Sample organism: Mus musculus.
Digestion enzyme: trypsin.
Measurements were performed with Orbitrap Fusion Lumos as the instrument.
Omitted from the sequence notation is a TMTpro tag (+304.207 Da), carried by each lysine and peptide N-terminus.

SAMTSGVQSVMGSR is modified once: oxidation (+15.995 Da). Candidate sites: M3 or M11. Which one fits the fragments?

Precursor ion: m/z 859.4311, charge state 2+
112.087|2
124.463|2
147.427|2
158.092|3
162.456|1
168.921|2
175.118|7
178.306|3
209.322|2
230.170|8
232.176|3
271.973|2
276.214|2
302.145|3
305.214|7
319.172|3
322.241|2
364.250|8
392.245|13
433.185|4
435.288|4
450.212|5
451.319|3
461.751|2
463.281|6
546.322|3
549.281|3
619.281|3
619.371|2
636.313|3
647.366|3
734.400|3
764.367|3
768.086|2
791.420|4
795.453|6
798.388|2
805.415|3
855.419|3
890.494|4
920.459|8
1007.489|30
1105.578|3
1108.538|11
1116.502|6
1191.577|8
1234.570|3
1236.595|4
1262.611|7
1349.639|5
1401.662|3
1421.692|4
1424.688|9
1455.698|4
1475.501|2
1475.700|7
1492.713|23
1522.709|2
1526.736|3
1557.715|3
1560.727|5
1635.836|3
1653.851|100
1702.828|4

M3 bears the modification, and the peptide is SAM(+15.99)TSGVQSVMGSR. Compatible with y9 at 920.459, y10 at 1007.489 and y11 at 1108.538: M3. Not compatible: M11.

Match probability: 0.99
Marked peaks: 175.118 y1 +R | 319.172 y3 +GS | 450.212 y4 +M | 549.281 y5 +V | 636.313 y6 +S | 764.367 y7 +Q | 920.459 y9 +GV | 1007.489 y10 +S | 1108.538 y11 +T | 392.245 b1 +S | 463.281 b2 +A | 798.388 b5 +M(+15.99)TS | 855.419 b6 +G | 158.092 y1-NH3 | 302.145 y3-NH3 | 433.185 y4-NH3 | 619.281 y6-NH3 | 1191.577 y12-CH4SO | 1262.611 y13-CH4SO | 546.322 b3-CH4SO | 647.366 b4-CH4SO | 734.400 b5-CH4SO | 791.420 b6-CH4SO | 1105.578 b9-CH4SO | 364.250 a1 | 435.288 a2 | 112.087 immonium R-NH3 | 305.214 cleaved tag